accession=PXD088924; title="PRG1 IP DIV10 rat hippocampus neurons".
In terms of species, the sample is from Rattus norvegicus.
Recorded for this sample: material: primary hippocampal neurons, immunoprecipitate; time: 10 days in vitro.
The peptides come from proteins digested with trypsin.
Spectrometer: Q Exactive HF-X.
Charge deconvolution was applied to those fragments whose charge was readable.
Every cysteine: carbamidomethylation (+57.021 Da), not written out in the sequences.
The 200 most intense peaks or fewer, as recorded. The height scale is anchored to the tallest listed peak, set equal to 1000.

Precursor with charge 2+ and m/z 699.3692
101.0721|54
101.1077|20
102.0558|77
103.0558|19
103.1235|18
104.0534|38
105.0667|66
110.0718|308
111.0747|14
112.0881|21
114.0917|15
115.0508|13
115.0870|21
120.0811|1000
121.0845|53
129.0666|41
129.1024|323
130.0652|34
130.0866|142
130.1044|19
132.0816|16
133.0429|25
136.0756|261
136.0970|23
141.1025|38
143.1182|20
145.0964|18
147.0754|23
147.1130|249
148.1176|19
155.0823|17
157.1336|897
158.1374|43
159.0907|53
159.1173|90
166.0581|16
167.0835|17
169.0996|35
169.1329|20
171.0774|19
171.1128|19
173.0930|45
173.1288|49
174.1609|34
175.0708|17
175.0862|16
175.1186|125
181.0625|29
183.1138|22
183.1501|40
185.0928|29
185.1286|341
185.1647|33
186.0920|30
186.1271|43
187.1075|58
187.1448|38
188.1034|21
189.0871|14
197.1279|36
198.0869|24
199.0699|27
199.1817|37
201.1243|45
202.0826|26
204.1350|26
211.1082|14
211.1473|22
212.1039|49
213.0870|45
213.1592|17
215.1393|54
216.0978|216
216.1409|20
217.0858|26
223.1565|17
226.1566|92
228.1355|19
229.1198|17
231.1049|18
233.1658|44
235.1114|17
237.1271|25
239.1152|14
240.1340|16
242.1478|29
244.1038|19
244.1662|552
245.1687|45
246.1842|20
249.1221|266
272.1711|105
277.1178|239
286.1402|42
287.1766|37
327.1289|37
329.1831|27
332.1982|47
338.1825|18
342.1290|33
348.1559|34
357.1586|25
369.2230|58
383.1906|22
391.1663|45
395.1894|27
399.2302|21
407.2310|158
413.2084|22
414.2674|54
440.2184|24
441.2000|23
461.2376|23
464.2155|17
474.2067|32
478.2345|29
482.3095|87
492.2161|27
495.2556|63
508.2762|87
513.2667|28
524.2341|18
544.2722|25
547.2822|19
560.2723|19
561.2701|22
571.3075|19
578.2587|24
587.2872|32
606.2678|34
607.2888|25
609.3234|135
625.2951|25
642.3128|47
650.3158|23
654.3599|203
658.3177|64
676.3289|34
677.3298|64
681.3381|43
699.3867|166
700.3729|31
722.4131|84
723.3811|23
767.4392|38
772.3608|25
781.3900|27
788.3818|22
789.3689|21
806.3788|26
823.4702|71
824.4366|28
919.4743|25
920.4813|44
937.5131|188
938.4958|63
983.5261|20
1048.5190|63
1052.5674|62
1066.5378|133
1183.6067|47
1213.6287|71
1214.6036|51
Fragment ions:
- y1, 147.1130
- y2, 244.1662
- y3, 407.2310
- y4, 508.2762
- y5, 609.3234
- y6, 722.4131
- y7, 823.4702
- y8, 937.5131
- y9, 1066.5378
- y10, 1213.6287
- b2, 185.1286
- b3, 332.1982
- b4, 461.2376
- b6, 676.3289
- y1-H2O, 129.1024
- y1-NH3, 130.0866
- y2-H2O, 226.1566
- y8-H2O, 919.4743
- y8-NH3, 920.4813
- y9-H2O, 1048.5190
- b6-H2O, 658.3177
- a2, 157.1336
- internal TL-CO, 187.1448
- internal NT-CO, 188.1034
- internal TL-H2O, 197.1279
- internal NT-H2O, 198.0869
- internal TL, 215.1393
- internal NT, 216.0978
- internal FE-CO, 249.1221
- internal FE, 277.1178
- internal NTL, 329.1831
- immonium K, 101.1077
- immonium E, 102.0558
- immonium F, 120.0811
- immonium Y, 136.0756
- immonium F M+1, 121.0845
- y1-H2O M+1, 130.1044
- y1 M+1, 148.1176
- a2 M+1, 158.1374
- internal TL M+1, 216.1409
- y2 M+1, 245.1687
Peptide call: AIFENTLTTYPK, probability 99%
Modified residues: none
Calculated monoisotopic mass: 1396.7238 Da
Precursor error: +0.0 ppm
Bond coverage: 10 of 11
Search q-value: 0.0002
Observed mass: 1396.724 Da